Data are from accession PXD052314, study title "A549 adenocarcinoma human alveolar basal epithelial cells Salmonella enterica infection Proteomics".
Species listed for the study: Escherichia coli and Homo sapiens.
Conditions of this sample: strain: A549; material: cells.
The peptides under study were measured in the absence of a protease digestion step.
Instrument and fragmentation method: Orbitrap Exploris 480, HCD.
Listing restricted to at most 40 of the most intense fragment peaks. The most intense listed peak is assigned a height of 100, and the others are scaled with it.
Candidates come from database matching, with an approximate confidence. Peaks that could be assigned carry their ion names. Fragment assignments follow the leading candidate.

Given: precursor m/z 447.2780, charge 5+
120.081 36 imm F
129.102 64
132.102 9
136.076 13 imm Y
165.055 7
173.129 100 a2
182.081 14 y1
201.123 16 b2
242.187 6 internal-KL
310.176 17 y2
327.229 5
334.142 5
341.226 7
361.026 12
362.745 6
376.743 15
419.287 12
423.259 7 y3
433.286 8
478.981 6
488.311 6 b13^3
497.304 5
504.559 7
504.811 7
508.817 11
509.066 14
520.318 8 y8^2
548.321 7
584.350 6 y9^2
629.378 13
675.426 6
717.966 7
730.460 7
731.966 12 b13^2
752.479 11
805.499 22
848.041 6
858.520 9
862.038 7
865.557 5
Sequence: SLPSRKLVALQLRSIFIKY (0.90)
Mods: none
Elemental formula: C105H178N28O25
Theoretical neutral mass: 2231.3518 Da
Intensity explained: 44%
Organism: Homo sapiens
Order taken from the database: S1-L2, P3-L10, L12-R13, S14-F16